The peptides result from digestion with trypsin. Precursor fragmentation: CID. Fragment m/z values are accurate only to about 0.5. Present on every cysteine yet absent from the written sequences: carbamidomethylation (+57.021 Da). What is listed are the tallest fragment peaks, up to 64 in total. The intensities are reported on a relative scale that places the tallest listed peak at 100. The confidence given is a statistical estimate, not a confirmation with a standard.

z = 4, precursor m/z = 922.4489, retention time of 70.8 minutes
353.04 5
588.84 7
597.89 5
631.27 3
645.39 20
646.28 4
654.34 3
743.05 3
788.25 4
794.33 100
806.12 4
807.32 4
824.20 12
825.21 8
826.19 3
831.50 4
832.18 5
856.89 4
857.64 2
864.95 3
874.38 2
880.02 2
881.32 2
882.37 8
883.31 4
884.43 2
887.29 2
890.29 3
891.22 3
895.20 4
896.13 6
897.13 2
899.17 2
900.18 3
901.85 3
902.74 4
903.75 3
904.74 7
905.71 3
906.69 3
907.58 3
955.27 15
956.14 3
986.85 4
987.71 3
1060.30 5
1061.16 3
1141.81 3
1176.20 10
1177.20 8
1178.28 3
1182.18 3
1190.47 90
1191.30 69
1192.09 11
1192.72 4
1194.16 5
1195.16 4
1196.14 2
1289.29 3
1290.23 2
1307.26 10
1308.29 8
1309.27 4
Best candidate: APIGVGDTIPDGTLPYFDENDQM(+15.99)QNVSIHSLAAGK (highly likely)
Mods: oxidation on M23 | Chemical formula: C160H248N42O56S | Precursor mass error: +2.6 ppm | Share of listed intensity explained: 50% | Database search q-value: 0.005
Fragment matches: y21(3+) = 794.33; b9-18 = 806.12; b9 = 824.20; b9+i = 825.21; y26(3+) = 955.27; y19(2+) = 1060.30; y20(2+) = 1141.81; b13-18 = 1176.20; b13-18+i = 1177.20; y21(2+) = 1190.47; b14 = 1307.26; b14+i = 1308.29